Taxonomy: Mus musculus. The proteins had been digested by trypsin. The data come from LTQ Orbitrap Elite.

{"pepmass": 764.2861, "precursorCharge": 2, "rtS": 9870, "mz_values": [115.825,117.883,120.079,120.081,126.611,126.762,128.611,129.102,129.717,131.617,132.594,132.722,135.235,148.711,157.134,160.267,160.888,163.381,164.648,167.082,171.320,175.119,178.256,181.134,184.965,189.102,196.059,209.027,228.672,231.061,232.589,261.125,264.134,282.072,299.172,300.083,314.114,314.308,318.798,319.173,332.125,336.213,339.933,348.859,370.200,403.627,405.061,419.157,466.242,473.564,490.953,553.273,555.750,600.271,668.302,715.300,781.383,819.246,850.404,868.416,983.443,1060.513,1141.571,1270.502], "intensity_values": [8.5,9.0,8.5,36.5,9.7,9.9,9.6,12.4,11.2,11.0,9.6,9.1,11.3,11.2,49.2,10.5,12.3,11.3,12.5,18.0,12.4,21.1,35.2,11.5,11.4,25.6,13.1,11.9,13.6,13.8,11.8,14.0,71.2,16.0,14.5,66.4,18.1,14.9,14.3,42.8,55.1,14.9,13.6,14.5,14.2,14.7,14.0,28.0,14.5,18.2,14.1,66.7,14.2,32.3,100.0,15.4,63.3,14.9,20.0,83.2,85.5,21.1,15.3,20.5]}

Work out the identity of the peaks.
Imm-F	120.081
y1	175.119
b2	231.061
b3-H3PO4	300.083
y3	319.173
y4	466.242
y5	553.273
y11-H3PO4^2	600.271
y6	668.302
precursor-H3PO4^2	715.300
y7	781.383
y8-H2O	850.404
y8	868.416
y9	983.443

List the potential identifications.
DDS[Phospho]FDSLDSFGSR
How sure: 99%

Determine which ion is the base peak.
m/z 668.302 is due to y6, that is, the last 6 residues (DSFGSR), charge 1+.

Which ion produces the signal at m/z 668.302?
m/z 668.302, ion y6, the last 6 residues (DSFGSR), charge 1+.

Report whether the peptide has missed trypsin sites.
No, none.

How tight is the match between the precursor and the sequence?
Expected m/z 764.2854; deviation +0.9 ppm.